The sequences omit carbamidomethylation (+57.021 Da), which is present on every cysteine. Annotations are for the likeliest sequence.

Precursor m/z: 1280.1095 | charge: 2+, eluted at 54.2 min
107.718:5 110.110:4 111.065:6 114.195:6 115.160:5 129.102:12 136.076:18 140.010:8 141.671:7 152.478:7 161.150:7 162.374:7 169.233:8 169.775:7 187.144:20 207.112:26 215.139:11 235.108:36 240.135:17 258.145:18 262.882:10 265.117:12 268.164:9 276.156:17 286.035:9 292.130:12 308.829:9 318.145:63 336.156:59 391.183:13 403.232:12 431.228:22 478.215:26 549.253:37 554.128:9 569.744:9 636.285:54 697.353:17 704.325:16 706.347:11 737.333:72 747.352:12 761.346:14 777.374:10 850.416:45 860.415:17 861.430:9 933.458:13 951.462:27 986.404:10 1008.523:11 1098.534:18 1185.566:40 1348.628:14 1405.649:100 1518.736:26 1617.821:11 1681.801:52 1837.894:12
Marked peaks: 276.156 -> y2, 391.183 -> y3, 478.215 -> y4, 549.253 -> y5, 636.285 -> y6, 737.333 -> y7, 850.416 -> y8, 951.462 -> y9, 1098.534 -> y10, 1185.566 -> y11, 1348.628 -> y12, 1405.649 -> y13, 1518.736 -> y14, 1681.801 -> y15, 1837.894 -> y17, 235.108 -> b2, 336.156 -> b3, 129.102 -> y1-H2O, 258.145 -> y2-H2O, 933.458 -> y9-H2O, 318.145 -> b3-H2O, 431.228 -> b4-H2O, 704.325 -> b7-H2O, 761.346 -> b8-H2O, 860.415 -> b9-H2O, 207.112 -> a2, 187.144 -> TI-CO internal, 215.139 -> TI internal, 265.117 -> YT internal, 136.076 -> imm. Y
Top candidate: AYTIGSEGVYIGYSFTLTSASDEK
Chance of being right: 99%
Not ruled out: none
Mods: none | Elemental formula: C115H171N25O41 | Theoretical neutral mass: 2558.2064 Da | Precursor error: -0.8 ppm | Bond coverage: 17 of 23 | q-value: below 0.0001 | Precursor neutral mass: 2558.204 Da

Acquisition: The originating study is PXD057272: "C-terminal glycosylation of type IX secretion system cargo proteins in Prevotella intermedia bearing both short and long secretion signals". The sample material stems from Prevotella intermedia ATCC 25611 = DSM 20706. Sample details: strain: ATCC 25611; medium: brain-heart infusion and tryptic soy broth with hemin, vitamin K and cysteine; time: 24 h growth. Digestion was done with trypsin. Instrument | Orbitrap Fusion Lumos.